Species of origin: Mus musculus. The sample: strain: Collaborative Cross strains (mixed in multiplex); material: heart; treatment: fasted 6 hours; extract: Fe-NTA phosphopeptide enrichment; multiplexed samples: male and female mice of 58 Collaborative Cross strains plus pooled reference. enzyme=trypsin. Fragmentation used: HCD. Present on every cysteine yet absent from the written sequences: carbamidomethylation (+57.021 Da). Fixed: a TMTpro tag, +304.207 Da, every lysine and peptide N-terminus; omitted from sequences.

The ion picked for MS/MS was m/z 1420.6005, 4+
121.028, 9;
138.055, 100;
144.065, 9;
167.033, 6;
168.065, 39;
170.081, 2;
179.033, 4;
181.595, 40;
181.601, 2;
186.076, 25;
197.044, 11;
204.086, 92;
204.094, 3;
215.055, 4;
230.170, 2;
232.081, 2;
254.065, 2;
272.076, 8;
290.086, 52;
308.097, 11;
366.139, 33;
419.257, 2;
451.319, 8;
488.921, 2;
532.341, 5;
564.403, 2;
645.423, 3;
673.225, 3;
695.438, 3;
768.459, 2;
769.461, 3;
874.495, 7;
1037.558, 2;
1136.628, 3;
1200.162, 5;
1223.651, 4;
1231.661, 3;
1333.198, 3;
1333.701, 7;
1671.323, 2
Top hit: NLINDYVSN[Glycan:HexNAc5Hex6NeuGc4]QTQGM[Oxidation]IK isolated at M+1
Confidence: good
Alternatives: none found
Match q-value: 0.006 | Neutral mass: 5678.373 Da (M+1 peak) | Order taken from the database: N4-D5, N9-Q12, G13-M14
Ions assigned: y1 at 451.319 | y2 at 564.403 | y4 at 768.459 | b1 at 419.257 | b2 at 532.341 | b3 at 645.423 | b5 at 874.495 | b6 at 1037.558 | b7 at 1136.628 | b8 at 1223.651 | HexNAc fragment oxonium at 138.055 | HexNAc fragment oxonium at 144.065 | HexNAc-2H2O oxonium at 168.065 | HexNAc-H2O oxonium at 186.076 | HexNAc oxonium at 204.086 | NeuGc-H2O oxonium at 290.086 | NeuGc oxonium at 308.097 | HexHexNAc oxonium at 366.139 | Y0^2 at 1231.661 | Y1^2 at 1333.198 | y4 iso1 at 769.461 | Y1^2 iso1 at 1333.701